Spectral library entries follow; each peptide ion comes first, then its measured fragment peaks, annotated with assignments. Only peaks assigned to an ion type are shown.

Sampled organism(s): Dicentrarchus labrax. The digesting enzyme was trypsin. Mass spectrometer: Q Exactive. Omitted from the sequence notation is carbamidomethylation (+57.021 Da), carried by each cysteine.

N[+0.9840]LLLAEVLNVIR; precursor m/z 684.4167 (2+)
102.056 7 imm. E
175.119 21 y1
185.129 6 int LA
199.181 19 int LL-CO
201.124 49 a2
227.176 17 int LL
229.119 70 b2
288.203 6 y2
314.207 10 a3
342.203 38 b3
501.315 15 y4
614.399 25 y5
713.467 27 y6
842.510 47 y7
913.547 100 y8
1026.633 49 y9
Posterior probability: 98%

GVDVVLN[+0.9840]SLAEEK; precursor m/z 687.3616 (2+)
129.102 54 a2
130.087 5 y1-NH3
147.113 7 y1
157.097 35 b2
185.165 6 int VL-CO
187.108 37 int VD-CO
199.144 6 int VV
213.160 6 int VL
215.103 20 int VD
258.145 7 y2-H2O
272.124 100 b3
276.155 12 y2
314.171 15 int VDV
316.151 5 int LN[+0.9840]S
343.197 35 a4
371.192 58 b4
387.187 20 y3-H2O
405.198 9 y3
442.266 11 a5
470.261 10 b5
476.235 17 y4
589.319 11 y5
676.350 35 y6
791.377 72 y7
886.448 5 y8-H2O
904.462 75 y8
1003.530 36 y9
Posterior probability: 99%

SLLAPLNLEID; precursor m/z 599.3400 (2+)
84.045 4 imm. E-H2O
86.097 100 imm. L/I
87.056 2 imm. N
88.040 2 imm. D
102.055 8 imm. E
134.045 8 y1
173.129 30 a2
183.149 3 int PL-CO
200.140 2 int LN-CO
201.123 30 b2
211.144 4 int PL
215.139 4 int LE-CO
225.123 2 int LE-H2O
228.134 7 int LN
243.134 6 int LE
247.129 15 y2
296.197 2 b3-H2O
314.207 20 b3
325.187 22 int PLN
357.177 5 int NLE
385.244 4 b4
396.225 3 int APLN
438.271 8 int PLNL
464.287 4 b5-H2O
567.314 13 int PLNLE
680.399 3 int PLNLEI
692.395 2 b7-NH3
709.425 4 b7
813.435 2 y7
822.505 2 b8
Posterior probability: 99%

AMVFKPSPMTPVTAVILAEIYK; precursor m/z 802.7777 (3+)
169.133 82 int PV-CO
173.092 18 int TA
175.090 64 a2
197.128 41 int PV
203.085 81 b2
272.160 16 int VTA
276.171 38 int FK
280.165 71 int TPV-H2O
298.176 37 int TPV
302.153 51 b3
310.176 52 y2
312.137 15 int PMT-H2O
314.171 35 int LAE
330.148 16 int PMT
369.213 27 int PVTA
423.260 27 y3
427.255 32 int ILAE
449.220 18 b4
468.281 20 int PVTAV
514.233 18 int PSPMT
552.302 33 y4
623.339 66 y5
736.423 71 y6
761.400 20 b7
849.507 100 y7
948.576 64 y8
989.494 25 b9
1019.612 44 y9
1072.531 36 b10-H2O
1090.542 90 b10
1120.660 96 y10
1219.728 16 y11
1316.782 42 y12
Posterior probability: 99%